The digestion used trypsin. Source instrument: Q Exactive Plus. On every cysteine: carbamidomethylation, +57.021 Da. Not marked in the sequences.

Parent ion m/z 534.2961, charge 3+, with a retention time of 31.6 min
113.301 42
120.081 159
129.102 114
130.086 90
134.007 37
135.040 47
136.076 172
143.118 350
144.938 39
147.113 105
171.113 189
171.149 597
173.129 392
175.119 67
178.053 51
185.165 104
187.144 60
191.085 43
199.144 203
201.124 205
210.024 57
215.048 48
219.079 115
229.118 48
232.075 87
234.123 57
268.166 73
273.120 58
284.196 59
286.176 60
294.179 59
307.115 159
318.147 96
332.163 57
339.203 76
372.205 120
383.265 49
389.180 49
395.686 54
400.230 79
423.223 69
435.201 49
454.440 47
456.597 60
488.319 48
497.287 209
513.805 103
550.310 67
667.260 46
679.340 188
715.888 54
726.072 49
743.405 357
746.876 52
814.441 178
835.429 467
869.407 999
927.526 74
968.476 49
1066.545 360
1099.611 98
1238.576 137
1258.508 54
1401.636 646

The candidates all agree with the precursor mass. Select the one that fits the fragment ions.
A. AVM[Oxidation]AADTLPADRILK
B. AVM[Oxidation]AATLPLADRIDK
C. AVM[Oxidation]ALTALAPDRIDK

C (AVM[Oxidation]ALTALAPDRIDK). Looking at matched b and y ions, we get 6 for A, 6 for B and 10 for C.

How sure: 0.99
Fragment ions: 147.113 (y1); 743.405 (y6); 372.205 (y6^2); 814.441 (y7); 927.526 (y8); 1099.611 (y10); 550.310 (y10^2); 715.888 (y13^2); 171.113 (b2); 318.147 (b3); 129.102 (y1-H2O); 130.086 (y1-NH3); 143.118 (a2); 268.166 (ALT-H2O internal); 286.176 (ALT internal); 332.163 (M[Oxidation]AL internal)